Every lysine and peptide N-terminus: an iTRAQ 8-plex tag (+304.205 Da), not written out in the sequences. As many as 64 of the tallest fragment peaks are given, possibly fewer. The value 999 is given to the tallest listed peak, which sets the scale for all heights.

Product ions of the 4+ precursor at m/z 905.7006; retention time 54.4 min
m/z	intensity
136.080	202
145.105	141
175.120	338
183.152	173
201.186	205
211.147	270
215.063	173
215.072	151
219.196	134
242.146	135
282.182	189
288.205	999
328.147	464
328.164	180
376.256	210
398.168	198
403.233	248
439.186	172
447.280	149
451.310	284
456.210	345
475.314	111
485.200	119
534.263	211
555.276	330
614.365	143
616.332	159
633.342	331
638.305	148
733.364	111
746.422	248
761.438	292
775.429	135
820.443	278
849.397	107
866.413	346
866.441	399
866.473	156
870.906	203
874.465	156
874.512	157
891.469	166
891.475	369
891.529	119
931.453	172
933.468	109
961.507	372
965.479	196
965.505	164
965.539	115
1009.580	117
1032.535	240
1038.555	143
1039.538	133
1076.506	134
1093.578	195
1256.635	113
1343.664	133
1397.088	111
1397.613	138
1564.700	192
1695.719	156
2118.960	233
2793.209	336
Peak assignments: 451.31: y1 | 614.37: y2 | 761.44: y3 | 874.51: y4 | 475.31: b2 | 775.43: b4 | 1564.70: b11 | 1695.72: b12 | 2118.96: b17-H2O
Candidate: AVYHMPTTEN[Deamidated]DMPSGSIPLALQSLFYK
Probability correct: 50%
Observed mass: 3618.773 Da

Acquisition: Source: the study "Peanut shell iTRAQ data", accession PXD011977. The sample was prepared from Arachis hypogaea. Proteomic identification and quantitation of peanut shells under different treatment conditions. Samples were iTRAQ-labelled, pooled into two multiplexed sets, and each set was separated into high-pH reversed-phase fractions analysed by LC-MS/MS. Sample details: run type: fraction series; material: shell; extract: high-pH reversed-phase peptide fraction; itraq channels: mixed treatment conditions. Proteins were digested with trypsin. The data come from TripleTOF 5600.